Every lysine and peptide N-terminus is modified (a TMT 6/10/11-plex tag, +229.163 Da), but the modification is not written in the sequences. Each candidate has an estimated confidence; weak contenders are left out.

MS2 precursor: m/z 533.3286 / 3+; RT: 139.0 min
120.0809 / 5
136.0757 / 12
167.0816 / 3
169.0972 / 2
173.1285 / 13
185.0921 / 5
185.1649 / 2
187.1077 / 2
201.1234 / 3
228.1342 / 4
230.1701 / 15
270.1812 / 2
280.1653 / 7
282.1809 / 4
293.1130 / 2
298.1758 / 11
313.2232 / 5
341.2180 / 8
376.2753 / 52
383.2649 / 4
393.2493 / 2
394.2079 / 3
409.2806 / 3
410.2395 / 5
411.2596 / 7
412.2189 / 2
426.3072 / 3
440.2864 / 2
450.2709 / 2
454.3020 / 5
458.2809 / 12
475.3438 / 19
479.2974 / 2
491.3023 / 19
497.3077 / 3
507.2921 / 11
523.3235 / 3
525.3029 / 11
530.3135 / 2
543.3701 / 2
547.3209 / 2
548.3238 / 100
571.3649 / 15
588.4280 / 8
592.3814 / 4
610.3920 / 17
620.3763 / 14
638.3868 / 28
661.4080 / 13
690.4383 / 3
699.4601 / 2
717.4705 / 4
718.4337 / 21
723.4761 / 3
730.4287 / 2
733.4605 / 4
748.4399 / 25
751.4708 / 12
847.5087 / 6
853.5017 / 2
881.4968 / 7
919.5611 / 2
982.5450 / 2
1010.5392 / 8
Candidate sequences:
* IDIFYELVK	very likely, 90%
PTMs: only the fixed ones
Elemental formula: C72[13C]8H126N12[15N]2O19
Precursor error: +6.7 ppm
Intensity explained: 32%
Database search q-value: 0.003
Protein: Eukaryotic translation initiation factor 5 (eIF5, Q9VXK6)
Measured neutral mass: 1596.964 Da
Interpreted peaks: y1 376.2753 | y2 475.3438 | y3 588.4280 | y4 717.4705 | b2 458.2809 | b3 571.3649 | b4 718.4337 | b5 881.4968 | b6 1010.5392 | y4-H2O 699.4601 | a3 543.3701 | a4 690.4383 | a5 853.5017 | a6 982.5450 | imm. F 120.0809 | imm. Y 136.0757 | intact tag 230.1701

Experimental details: This one is from Drosophila melanogaster. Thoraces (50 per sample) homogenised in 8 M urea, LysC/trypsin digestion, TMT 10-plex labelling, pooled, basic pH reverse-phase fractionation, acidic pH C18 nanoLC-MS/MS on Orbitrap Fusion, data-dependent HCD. Cleavage enzyme: trypsin. Peptides were fragmented with HCD and the spectra were recorded on Orbitrap Fusion.